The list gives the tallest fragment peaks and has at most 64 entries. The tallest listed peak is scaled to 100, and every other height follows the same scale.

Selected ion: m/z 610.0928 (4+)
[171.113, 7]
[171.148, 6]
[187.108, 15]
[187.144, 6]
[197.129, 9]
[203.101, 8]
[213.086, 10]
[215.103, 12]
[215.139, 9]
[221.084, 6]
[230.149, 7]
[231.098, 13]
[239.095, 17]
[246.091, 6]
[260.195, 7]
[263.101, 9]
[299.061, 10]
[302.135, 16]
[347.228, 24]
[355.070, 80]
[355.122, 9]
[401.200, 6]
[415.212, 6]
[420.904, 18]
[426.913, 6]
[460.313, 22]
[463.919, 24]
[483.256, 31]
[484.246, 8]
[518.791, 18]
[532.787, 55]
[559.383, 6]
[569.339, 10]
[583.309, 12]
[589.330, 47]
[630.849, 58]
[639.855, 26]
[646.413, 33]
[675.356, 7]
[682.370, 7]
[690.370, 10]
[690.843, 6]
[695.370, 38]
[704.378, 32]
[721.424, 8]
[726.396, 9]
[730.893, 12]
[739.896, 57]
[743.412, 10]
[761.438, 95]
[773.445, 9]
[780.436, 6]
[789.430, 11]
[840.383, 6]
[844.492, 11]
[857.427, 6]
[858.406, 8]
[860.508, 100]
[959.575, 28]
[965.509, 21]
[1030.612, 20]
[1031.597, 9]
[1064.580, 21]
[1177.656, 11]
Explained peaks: [(260.195, "y_2 +IK"), (347.228, "y_3 +S"), (460.313, "y_4 +L"), (559.383, "y_5 +V"), (646.413, "y_6 +S"), (761.438, "y_7 +D"), (860.508, "y_8 +V"), (959.575, "y_9 +V"), (1030.612, "y_10 +A"), (630.849, "y_12 2+ +TE"), (230.149, "b_2 +TK"), (965.509, "b_9"), (483.256, "b_9 2+"), (1064.580, "b_10 +V"), (532.787, "b_10 2+"), (1177.656, "b_11 +L"), (589.330, "b_11 2+"), (639.855, "b_12 2+ +T"), (704.378, "b_13 2+ +E"), (739.896, "b_14 2+ +A"), (789.430, "b_15 2+ +V"), (695.370, "b_13-H2O 2+"), (730.893, "b_14-H2O 2+"), (171.113, "internal-AV"), (187.108, "internal-SV"), (187.144, "internal-LT-CO"), (197.129, "internal-LT-H2O"), (203.101, "internal-TE-CO"), (213.086, "internal-TE-H2O"), (215.103, "internal-DV"), (215.139, "internal-LT"), (231.098, "internal-TE"), (302.135, "internal-TEA"), (401.200, "internal-TEAV")]
Peptide: TKVHAELADVLTEAVVDSVLSIK
Chance of being right: 99%
Other candidates: none found
Modified residues: none | Chemical formula: C108H185N27O36 | Theoretical neutral mass: 2436.3476 Da | Cleavages seen: 14 of 22 | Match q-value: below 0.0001 | Measured neutral mass: 2436.342 Da | Order taken from the database: T1-K2, V3-D9, I22-K23

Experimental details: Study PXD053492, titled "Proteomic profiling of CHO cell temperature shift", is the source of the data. Organism of origin: Cricetulus griseus. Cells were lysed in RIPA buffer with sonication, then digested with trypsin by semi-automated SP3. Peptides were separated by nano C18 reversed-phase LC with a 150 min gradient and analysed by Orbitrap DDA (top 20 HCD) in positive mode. Sample details: strain: CHO-K1 (monoclonal antibody producing); material: cells; medium: SFM-II; treatment: 37 °C (no shift). Proteins were digested with trypsin. Spectra were acquired by HCD fragmentation; the instrument was Orbitrap Eclipse.